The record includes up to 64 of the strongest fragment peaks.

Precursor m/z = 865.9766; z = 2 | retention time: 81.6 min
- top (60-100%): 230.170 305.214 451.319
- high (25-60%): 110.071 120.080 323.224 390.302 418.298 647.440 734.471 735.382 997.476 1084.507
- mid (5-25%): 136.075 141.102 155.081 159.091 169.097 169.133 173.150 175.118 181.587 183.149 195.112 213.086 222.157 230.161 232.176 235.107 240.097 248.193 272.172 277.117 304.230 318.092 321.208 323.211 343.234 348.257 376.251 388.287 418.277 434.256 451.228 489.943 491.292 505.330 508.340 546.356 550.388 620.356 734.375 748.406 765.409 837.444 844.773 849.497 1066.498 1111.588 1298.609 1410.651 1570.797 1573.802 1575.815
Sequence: (tmtpro)-LSDDFDSPVK(tmtpro)
Assignment confidence: 99%
Mass error: +0.2 ppm; Intensity explained: 48%; Bonds covered: 9 of 9; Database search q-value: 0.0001; Protein's organism: Mus musculus; Residues the ladder does not order: none
Ions assigned: 451.319: y1+, 305.214: cleaved tag, 997.476: b6+, 418.298: b1+, 734.471: y4+, 647.440: y3+, 735.382: b4+, 120.080: F immonium, 1084.507: b7+, 390.302: a1+, 620.356: b3+, 505.330: b2+, 318.092: int. SDD, 550.388: y2+, 1066.498: b7-H2O+, 849.497: y5+, 1111.588: y7+

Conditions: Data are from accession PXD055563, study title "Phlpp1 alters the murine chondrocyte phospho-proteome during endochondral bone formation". In terms of species, the sample is from Mus musculus. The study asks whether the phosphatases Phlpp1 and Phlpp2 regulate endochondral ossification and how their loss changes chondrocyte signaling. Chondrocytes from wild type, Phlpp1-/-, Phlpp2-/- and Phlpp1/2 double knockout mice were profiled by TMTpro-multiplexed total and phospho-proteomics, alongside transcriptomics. Sample conditions: material: chondrocytes; extract: total protein (unenriched); fraction: 11. The proteins were cleaved with trypsin. The experiment used Orbitrap Fusion Lumos as its mass spectrometer.